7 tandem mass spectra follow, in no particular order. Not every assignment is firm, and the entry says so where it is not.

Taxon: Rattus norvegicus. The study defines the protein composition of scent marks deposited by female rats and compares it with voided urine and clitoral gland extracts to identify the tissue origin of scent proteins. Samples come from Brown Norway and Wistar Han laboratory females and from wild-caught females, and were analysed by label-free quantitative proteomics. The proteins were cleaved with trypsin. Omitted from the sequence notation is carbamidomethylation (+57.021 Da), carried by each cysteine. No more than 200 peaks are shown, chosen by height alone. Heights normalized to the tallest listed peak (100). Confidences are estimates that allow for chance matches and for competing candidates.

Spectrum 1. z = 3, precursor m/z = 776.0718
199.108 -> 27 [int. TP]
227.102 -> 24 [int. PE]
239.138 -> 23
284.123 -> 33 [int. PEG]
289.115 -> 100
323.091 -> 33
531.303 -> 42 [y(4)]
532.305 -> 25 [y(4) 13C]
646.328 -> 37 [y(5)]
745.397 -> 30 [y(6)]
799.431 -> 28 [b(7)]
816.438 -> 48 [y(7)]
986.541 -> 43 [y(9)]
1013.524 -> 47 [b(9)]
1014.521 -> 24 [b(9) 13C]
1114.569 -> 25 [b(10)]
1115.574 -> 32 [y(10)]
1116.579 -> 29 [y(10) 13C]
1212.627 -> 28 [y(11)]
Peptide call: ERLITEGVDTPEGLAVDWIGR - 0.90
PTMs: none

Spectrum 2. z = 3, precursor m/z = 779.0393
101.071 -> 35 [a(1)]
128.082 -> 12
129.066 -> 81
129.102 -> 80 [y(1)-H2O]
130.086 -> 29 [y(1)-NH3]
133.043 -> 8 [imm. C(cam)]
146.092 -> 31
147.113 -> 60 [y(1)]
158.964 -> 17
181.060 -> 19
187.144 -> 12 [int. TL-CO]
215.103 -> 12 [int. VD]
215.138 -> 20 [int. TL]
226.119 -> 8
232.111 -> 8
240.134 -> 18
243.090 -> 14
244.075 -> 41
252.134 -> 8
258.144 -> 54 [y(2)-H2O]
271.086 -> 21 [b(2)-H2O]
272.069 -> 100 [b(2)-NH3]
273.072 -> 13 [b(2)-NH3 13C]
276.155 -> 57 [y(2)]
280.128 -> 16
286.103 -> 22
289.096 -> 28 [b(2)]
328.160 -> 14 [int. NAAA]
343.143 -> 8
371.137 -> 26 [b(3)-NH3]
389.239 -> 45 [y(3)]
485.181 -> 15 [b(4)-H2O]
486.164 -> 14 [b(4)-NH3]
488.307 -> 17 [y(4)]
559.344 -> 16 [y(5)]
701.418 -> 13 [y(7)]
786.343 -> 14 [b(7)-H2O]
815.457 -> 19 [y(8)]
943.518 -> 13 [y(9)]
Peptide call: QCVDSTLTDEDKQNAAAVIEK - 0.90
PTMs: only the fixed ones

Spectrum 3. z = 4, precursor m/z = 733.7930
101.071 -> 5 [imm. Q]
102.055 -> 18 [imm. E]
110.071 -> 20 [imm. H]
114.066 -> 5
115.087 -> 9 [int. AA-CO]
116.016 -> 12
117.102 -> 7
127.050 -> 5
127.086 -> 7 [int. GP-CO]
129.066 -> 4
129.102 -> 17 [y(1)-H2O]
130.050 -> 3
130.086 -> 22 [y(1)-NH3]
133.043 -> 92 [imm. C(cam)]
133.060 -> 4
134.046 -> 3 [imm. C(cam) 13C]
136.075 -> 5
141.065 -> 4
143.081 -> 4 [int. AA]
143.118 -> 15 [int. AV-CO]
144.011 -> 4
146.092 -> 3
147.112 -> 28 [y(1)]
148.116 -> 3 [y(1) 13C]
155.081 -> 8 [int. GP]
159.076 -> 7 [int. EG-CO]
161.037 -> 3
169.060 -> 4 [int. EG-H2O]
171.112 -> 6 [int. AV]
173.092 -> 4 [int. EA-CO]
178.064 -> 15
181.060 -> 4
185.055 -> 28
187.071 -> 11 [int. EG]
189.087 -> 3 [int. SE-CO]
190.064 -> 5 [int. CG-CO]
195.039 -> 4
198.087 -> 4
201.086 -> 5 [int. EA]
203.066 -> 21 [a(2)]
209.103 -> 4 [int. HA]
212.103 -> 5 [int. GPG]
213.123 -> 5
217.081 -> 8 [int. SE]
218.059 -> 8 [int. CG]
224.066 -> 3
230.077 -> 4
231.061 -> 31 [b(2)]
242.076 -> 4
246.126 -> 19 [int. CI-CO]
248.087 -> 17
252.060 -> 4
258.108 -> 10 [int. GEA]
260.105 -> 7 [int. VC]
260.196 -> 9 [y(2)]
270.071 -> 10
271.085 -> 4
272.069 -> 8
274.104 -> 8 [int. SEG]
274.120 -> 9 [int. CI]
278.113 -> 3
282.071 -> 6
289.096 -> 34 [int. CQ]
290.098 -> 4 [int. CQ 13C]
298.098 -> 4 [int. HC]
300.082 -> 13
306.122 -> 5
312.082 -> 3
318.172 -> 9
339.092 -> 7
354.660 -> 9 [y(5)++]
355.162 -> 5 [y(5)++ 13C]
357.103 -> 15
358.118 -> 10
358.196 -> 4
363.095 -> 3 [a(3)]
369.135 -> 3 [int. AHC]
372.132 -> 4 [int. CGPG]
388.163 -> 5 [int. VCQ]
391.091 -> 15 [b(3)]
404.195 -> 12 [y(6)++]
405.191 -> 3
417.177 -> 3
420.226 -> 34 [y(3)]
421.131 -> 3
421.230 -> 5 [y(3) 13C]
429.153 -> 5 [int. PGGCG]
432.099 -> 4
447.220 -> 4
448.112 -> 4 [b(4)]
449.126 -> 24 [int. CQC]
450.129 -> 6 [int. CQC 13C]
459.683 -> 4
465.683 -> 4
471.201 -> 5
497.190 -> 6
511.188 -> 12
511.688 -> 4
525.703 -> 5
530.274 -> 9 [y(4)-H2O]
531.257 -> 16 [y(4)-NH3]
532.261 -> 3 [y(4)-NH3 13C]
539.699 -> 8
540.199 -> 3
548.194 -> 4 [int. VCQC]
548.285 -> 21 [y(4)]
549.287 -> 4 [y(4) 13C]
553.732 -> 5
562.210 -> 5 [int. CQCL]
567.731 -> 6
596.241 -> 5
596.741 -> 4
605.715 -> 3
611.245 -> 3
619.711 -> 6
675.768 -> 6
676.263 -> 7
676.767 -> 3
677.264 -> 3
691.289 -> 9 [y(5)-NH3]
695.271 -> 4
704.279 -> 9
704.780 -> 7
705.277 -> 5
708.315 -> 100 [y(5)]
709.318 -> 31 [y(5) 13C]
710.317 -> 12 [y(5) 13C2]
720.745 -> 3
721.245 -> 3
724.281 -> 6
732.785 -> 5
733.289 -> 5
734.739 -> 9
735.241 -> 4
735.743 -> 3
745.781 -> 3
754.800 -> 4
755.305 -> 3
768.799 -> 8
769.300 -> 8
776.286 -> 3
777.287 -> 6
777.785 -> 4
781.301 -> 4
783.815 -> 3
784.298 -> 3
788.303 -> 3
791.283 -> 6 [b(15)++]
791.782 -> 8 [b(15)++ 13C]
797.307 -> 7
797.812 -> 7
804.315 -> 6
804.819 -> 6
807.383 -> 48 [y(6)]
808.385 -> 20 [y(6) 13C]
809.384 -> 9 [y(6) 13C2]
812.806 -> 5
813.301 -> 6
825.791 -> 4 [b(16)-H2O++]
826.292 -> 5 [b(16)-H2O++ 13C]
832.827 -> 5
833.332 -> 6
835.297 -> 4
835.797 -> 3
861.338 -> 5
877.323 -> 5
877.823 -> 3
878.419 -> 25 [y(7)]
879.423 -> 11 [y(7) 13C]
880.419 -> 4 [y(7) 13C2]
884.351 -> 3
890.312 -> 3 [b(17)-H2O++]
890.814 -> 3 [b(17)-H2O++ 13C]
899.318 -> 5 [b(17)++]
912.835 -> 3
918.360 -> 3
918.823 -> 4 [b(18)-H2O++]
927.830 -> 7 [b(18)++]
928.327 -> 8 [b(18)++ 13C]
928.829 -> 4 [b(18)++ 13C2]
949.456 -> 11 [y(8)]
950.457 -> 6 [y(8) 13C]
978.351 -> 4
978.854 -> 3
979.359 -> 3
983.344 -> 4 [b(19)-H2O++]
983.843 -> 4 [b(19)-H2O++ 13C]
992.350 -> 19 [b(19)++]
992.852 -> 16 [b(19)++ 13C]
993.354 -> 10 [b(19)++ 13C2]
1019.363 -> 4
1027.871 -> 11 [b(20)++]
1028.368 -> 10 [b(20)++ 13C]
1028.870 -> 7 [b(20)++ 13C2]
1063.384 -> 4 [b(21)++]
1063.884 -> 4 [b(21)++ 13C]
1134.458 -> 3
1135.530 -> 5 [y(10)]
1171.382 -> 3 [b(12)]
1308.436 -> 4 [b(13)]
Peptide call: DDCGPGGCGSHAHCISEGEAAVCQCLK - 0.99
PTMs: only the fixed ones

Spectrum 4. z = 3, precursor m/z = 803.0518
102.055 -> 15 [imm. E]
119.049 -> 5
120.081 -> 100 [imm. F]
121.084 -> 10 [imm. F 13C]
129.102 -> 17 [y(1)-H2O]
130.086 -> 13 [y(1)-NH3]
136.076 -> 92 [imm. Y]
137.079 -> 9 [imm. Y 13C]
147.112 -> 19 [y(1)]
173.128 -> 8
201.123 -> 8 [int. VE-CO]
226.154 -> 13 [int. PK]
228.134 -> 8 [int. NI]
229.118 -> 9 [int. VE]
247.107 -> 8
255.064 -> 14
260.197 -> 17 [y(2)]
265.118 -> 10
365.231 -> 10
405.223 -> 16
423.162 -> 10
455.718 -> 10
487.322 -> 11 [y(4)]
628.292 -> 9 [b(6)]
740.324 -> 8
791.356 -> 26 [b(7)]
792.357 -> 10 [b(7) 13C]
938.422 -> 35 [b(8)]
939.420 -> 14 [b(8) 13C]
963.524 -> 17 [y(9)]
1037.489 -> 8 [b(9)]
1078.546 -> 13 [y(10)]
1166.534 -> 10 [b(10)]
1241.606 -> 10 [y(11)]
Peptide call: TPKDGEYFVEYDGGNTFNILK - 0.99
PTMs: none

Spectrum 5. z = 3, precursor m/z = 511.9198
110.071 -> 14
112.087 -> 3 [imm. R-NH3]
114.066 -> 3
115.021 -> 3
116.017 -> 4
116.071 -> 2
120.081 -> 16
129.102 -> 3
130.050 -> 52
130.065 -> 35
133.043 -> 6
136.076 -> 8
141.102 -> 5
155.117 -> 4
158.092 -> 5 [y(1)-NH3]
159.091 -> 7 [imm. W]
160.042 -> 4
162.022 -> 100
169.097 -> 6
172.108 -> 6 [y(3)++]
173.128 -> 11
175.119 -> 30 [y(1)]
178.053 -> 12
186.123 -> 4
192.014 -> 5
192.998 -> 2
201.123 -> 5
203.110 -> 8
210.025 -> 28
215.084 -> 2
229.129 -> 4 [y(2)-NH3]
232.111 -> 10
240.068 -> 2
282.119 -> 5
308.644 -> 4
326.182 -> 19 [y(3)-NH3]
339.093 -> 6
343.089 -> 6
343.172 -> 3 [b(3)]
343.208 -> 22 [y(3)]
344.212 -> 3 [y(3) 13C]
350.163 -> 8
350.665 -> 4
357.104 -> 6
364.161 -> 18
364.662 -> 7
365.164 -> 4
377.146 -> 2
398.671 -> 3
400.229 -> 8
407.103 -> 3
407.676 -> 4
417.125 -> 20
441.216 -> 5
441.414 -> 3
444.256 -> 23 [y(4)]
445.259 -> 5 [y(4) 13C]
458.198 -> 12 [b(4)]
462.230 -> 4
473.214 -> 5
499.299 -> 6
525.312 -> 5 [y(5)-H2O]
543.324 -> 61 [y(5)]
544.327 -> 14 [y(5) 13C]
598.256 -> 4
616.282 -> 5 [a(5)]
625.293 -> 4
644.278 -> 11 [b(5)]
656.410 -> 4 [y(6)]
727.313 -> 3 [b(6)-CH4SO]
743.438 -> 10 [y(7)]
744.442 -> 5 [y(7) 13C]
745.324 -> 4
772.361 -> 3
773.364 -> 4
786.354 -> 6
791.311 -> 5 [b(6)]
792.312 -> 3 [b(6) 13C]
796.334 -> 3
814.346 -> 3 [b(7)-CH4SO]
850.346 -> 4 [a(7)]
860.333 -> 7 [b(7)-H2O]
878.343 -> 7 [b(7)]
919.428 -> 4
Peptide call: GERDWM(ox)SIVTPAR - 0.99
PTMs: oxidation on M6

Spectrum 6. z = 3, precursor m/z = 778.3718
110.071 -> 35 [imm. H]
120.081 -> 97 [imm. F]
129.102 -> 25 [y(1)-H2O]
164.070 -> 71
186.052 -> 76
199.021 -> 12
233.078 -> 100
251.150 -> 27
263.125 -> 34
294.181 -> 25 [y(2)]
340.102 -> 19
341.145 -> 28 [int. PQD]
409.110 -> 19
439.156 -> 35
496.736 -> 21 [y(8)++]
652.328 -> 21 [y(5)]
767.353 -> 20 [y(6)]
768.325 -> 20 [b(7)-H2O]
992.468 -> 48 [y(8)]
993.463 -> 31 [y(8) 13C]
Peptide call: EGDFSLHLQNVTPQDTQEFK - 0.60

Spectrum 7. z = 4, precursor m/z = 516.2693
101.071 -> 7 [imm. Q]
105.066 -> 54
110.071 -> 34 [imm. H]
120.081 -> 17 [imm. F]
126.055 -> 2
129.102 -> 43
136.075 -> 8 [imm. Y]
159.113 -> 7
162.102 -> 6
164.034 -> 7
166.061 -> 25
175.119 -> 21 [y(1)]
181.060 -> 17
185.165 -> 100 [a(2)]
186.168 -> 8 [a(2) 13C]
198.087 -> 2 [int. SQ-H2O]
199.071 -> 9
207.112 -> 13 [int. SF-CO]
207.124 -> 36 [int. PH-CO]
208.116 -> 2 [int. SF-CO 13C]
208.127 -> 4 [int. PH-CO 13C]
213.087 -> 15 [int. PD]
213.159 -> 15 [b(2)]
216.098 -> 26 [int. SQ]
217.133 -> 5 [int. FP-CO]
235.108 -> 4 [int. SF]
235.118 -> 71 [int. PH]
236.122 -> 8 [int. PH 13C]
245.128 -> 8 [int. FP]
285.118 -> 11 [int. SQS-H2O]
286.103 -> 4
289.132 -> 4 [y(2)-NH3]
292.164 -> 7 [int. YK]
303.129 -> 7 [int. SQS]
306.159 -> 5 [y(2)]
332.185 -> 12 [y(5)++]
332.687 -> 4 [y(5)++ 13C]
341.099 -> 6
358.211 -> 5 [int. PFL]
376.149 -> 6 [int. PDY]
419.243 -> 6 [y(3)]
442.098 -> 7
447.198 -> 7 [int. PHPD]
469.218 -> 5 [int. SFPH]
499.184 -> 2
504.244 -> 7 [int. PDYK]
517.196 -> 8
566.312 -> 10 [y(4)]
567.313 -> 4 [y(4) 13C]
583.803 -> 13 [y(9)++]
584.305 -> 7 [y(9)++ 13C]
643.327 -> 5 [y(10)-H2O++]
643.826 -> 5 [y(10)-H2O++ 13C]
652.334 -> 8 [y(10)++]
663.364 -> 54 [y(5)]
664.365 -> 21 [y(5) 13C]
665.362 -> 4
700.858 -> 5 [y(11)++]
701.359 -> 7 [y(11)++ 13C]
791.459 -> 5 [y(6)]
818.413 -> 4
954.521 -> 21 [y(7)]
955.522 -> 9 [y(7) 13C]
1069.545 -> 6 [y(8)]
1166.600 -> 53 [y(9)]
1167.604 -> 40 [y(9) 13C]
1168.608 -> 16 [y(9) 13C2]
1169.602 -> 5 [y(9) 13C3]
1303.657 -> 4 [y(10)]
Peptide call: LVSQSFPHPDYKPFLMR - 0.99
PTMs: none